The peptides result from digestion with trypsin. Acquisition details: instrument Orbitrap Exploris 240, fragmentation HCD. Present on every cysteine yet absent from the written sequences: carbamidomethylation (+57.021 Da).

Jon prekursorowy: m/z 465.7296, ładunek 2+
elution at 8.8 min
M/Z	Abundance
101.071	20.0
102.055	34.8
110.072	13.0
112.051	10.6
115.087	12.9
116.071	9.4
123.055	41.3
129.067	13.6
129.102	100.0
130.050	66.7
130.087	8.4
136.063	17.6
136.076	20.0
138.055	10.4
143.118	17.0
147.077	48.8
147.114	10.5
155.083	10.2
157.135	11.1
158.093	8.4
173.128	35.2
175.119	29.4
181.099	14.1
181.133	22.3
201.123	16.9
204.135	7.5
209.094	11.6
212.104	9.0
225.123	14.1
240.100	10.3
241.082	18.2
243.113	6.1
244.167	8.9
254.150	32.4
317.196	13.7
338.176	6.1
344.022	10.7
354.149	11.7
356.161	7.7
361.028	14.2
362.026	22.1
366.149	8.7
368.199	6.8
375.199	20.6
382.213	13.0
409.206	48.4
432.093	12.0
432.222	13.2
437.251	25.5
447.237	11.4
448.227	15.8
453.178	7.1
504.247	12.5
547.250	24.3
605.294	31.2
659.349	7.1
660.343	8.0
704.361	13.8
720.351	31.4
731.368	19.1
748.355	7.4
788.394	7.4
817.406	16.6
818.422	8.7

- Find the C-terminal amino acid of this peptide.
  R (arginine).

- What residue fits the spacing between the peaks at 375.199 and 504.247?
  Gap 129.048: glutamate (E), residue mass 129.043.

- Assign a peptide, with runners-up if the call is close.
  EPVTEAER 0.99

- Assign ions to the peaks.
  175.119 [y1]; 375.199 [y3]; 504.247 [y4]; 605.294 [y5]; 704.361 [y6]; 158.093 [y1-NH3]; 209.094 [b2-H2O]; 409.206 [b4-H2O]; 102.055 [a1]

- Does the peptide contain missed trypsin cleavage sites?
  Missed cleavages: none.

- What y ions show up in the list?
  y1, y3, y4, y5 and y6.

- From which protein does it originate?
  Macrodomain Ori protein (maoP, P0ADN4), residues 69 to 76.